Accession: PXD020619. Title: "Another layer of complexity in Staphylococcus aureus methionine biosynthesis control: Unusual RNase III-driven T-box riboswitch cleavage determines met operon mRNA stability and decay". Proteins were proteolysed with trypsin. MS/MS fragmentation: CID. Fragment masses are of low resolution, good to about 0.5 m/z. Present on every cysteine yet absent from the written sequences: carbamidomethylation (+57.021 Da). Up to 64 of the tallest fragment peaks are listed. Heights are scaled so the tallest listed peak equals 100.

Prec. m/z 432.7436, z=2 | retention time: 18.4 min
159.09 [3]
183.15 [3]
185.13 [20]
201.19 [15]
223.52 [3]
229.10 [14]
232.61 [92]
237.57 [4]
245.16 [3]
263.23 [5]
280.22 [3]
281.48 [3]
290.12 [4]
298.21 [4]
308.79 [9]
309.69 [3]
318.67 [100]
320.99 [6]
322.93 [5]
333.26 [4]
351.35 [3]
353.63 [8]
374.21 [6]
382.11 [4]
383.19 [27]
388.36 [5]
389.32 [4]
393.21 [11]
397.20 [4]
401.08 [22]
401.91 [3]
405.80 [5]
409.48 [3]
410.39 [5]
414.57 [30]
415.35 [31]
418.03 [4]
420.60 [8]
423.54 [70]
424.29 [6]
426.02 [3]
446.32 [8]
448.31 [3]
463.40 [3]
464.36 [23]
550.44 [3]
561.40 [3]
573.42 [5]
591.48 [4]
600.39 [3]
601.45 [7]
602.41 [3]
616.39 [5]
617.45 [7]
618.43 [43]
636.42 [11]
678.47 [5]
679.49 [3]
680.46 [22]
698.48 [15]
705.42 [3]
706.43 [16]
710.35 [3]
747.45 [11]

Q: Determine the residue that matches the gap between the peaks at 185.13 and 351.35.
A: Gap of 166.22 observed, consistent with residue mass 166.11 for arginine (R) with a heavy SILAC label.

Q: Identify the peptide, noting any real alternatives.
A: VEGDLR[Label:13C(6)15N(4)]R[Label:13C(6)15N(4)]
Match confidence: firm

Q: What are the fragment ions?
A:
185.13	y1
351.35	y2
464.36	y3
636.42	y5
318.67	y5++
229.10	b2
401.08	b4
680.46	b6
333.26	y2-H2O
446.32	y3-H2O
561.40	y4-H2O
747.45	y6-H2O
201.19	a2
383.19	b4-H2O or y6++
423.54	parent-H2O++
401.91	b4 isotope